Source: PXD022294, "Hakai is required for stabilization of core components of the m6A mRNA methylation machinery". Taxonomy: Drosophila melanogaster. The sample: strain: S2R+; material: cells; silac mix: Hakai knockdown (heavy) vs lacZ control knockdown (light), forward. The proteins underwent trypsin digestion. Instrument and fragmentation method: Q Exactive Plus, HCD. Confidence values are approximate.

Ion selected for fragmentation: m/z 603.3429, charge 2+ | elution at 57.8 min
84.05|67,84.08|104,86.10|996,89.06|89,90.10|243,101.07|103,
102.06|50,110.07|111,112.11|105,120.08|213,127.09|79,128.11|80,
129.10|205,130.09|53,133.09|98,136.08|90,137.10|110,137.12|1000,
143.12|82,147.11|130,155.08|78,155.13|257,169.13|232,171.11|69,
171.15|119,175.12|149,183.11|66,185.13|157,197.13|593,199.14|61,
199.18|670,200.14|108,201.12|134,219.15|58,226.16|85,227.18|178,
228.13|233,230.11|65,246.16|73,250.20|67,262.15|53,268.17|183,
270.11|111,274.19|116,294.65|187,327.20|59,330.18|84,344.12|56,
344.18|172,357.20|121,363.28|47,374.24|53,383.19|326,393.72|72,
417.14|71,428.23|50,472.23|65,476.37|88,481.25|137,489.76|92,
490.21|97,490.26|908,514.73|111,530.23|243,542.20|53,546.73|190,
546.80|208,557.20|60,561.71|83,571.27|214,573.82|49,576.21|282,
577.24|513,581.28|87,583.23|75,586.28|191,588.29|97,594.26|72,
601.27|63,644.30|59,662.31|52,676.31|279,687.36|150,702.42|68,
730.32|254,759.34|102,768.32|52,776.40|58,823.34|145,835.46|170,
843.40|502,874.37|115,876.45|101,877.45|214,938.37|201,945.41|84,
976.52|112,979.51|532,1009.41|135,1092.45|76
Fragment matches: [(155.13, "y1"), (226.16, "y2"), (357.20, "y3"), (472.23, "y4"), (601.27, "y5"), (730.32, "y6"), (843.40, "y7"), (979.51, "y8"), (490.26, "y8++"), (546.80, "y9++"), (227.18, "b2"), (363.28, "b3"), (476.37, "b4"), (137.12, "y1-H2O"), (199.18, "a2"), (84.05, "imm E-H2O"), (86.10, "imm L/I"), (102.06, "imm E")]
Peptide call: LIK[+8.0142]LEEDMAK[+8.0142] (confidence 0.99)
PTMs: a heavy SILAC label on K3 and a heavy SILAC label on K10; Chemical formula: C40[13C]12H92N8[15N]4O17S; Intensity explained: 37%; Bonds covered: 9 of 9; Protein's organism: Drosophila melanogaster; Measured neutral mass: 1204.671 Da; Residues whose order the peaks leave open: none